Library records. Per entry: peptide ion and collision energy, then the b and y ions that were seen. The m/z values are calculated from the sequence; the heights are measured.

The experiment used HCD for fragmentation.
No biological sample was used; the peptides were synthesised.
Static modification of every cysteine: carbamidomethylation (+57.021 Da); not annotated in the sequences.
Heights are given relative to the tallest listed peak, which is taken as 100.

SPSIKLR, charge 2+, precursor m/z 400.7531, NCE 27
[175.1190,9] y1
[185.0921,25] b2
[265.1947,2] y4²⁺
[272.1241,8] b3
[288.2030,8] y2
[308.7107,31] y5²⁺
[313.6972,2] b6²⁺
[357.2371,100] y6²⁺
[385.2082,1] b4
[416.2980,36] y3
[529.3820,29] y4
[616.4141,86] y5
[626.3872,6] b6
[713.4669,6] y6

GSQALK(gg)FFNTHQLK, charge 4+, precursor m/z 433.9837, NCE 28
[145.0608,26] b2
[147.1128,28] y1
[260.1969,12] y2
[263.1608,5] y4²⁺
[273.1194,17] b3
[313.6847,11] y5²⁺
[344.1565,28] b4
[370.7061,13] y6²⁺
[388.2554,14] y3
[426.2314,23] y9³⁺
[444.2403,60] y7²⁺
[457.2405,10] b5
[463.9261,22] y10³⁺
[487.6051,18] y11³⁺
[517.7745,100] y8²⁺
[525.3143,28] y4
[626.3621,28] y5
[638.8435,38] y9²⁺
[740.4050,48] y6
[887.4734,20] y7
[1034.5417,8] y8

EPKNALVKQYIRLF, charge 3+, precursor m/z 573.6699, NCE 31
[166.0863,8] y1
[227.1026,2] b2
[279.1703,5] y2
[420.2423,5] y6²⁺
[435.2714,14] y3
[440.7662,5] b8²⁺
[484.2898,46] y7²⁺
[533.8240,11] y8²⁺
[548.3555,30] y4
[625.8846,7] y10²⁺
[653.3617,4] b6
[682.9061,17] y11²⁺
[711.4188,84] y5
[746.9536,13] y12²⁺
[752.4301,6] b7
[795.4799,5] y13²⁺
[839.4774,100] y6
[967.5724,34] y7
[1066.6407,6] y8

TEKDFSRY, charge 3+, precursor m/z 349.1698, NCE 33
[182.0812,11] y1
[231.0975,2] b2
[338.1823,18] y2
[408.2060,9] y6²⁺
[425.2143,75] y3
[572.2827,61] y4
[687.3097,100] y5

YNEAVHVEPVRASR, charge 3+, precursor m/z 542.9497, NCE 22
[175.1190,4] y1
[278.1135,31] b2
[343.2088,22] y6²⁺
[407.1561,17] b3
[407.7301,11] y7²⁺
[457.2643,19] y8²⁺
[478.1932,14] b4
[525.7938,100] y9²⁺
[575.3280,54] y10²⁺
[577.2617,7] b5
[610.8466,65] y11²⁺
[675.3679,91] y12²⁺
[714.3206,5] b6
[732.3893,28] y13²⁺
[813.3890,3] b7
[942.4316,6] b8

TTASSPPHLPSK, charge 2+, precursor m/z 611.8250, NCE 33
[147.1128,10] y1
[203.1026,46] b2
[234.1448,8] y2
[274.1397,7] b3
[331.1976,60] y3
[361.1718,6] b4
[388.2267,21] y7²⁺
[431.7427,8] y8²⁺
[444.2816,13] y4
[448.2038,3] b5
[475.2587,9] y9²⁺
[510.7773,13] y10²⁺
[561.3011,7] y11²⁺
[581.3406,11] y5
[678.3933,18] y6
[775.4461,100] y7
[779.3682,7] b8
[862.4781,25] y8
[892.4523,15] b9
[949.5101,41] y9
[1020.5472,52] y10
[1121.5950,2] y11